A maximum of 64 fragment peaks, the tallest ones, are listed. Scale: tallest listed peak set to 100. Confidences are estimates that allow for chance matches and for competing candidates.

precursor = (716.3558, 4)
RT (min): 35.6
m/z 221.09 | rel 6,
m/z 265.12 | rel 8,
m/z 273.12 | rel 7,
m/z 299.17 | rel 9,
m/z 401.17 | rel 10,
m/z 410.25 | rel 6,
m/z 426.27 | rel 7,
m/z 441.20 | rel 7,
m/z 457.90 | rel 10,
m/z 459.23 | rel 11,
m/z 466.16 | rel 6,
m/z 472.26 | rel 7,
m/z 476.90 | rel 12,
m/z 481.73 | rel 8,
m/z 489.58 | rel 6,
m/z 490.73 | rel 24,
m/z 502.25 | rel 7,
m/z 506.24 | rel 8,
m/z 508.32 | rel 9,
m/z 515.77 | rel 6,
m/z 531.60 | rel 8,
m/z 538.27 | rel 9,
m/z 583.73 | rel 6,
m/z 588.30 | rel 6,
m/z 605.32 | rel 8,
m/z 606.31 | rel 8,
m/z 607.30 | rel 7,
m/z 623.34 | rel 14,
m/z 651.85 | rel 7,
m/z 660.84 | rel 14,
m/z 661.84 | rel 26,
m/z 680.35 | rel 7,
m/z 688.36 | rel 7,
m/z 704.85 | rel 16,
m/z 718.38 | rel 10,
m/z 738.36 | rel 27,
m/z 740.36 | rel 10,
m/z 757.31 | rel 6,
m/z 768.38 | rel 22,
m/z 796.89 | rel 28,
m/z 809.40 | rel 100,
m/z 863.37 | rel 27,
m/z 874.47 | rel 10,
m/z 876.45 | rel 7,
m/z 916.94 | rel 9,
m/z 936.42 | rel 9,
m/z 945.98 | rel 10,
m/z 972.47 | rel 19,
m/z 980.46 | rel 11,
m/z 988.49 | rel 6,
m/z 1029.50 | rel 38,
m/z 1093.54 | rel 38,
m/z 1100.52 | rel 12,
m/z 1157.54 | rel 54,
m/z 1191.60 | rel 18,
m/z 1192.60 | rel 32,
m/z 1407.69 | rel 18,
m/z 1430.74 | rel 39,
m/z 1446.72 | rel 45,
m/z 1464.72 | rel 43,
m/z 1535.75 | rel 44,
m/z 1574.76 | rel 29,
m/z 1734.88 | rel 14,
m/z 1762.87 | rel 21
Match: EYVGHGHTVIVQSGAGLGAGYADDVYVK
Estimated confidence: near certain, 99%
Modified residues: none
Elemental formula: C128H192N34O41
Calculated monoisotopic mass: 2861.3984 Da
Precursor error: -1.5 ppm
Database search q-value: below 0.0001
Fragment assignments: 221.09 = internal-GY, 265.12 = a2, 299.17 = internal-GAGL, 441.20 = b8²⁺, 481.73 = b9-H2O²⁺, 490.73 = b9²⁺, 506.24 = y9-H2O²⁺, 531.60 = b16³⁺, 538.27 = b10-H2O²⁺, 588.30 = b18³⁺, 605.32 = y5-H2O, 606.31 = y5-NH3, 623.34 = y5, 660.84 = b12²⁺, 738.36 = y6, 768.38 = b15²⁺, 796.89 = b16²⁺, 809.40 = y7, 863.37 = b8-H2O, 945.98 = b20²⁺, 972.47 = y8, 980.46 = b9, 1029.50 = y9, 1093.54 = b10, 1100.52 = y10, 1157.54 = y11, 1192.60 = b11, 1407.69 = b13, 1446.72 = b14-H2O, 1464.72 = b14, 1535.75 = b15, 1574.76 = b16-H2O, 1734.88 = a18, 1762.87 = b18

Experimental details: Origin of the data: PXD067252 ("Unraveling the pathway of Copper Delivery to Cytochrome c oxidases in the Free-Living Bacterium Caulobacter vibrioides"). The sample was obtained from Caulobacter vibrioides NA1000. Recorded for this sample: strain: NA1000; material: whole cells. Proteins were proteolysed with trypsin. The mass spectrometer used for acquisition was timsTOF Pro.